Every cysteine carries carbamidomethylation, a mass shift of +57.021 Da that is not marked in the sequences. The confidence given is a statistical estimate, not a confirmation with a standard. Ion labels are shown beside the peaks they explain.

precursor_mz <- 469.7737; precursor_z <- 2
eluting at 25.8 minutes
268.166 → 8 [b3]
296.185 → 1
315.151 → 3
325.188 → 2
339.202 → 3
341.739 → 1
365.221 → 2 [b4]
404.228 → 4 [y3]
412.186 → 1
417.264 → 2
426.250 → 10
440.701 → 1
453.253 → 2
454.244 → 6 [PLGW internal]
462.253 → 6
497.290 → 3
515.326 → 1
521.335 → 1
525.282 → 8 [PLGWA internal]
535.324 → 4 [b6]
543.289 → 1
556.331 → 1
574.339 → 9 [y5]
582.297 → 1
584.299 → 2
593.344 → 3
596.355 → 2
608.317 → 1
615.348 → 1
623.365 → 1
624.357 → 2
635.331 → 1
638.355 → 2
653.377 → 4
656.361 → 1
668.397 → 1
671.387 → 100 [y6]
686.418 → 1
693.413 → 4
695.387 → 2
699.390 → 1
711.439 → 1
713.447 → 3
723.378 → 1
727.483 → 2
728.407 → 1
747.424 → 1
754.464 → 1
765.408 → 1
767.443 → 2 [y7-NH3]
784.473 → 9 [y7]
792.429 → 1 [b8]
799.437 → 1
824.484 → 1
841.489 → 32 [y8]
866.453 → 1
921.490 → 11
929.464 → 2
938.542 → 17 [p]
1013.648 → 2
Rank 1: PGLPLGWAK [99%]
Mods: none | Formula: C46H71N11O10 | Calculated mass: 937.5385 Da | Intensity explained: 66% | Source protein: Ubiquitin carboxyl-terminal hydrolase 8 (Usp8, Q80U87) | Measured neutral mass: 937.533 Da | Termini: one end was not made by the enzyme | Stretches of unproven order: L5-G6, W7-A8

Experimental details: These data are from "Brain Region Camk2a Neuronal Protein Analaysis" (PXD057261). Sample from Mus musculus. The sample: extract: BONCAT-labelled protein enrichment (DBCO beads). Digestion was done with trypsin. The measurements were made on timsTOF Pro.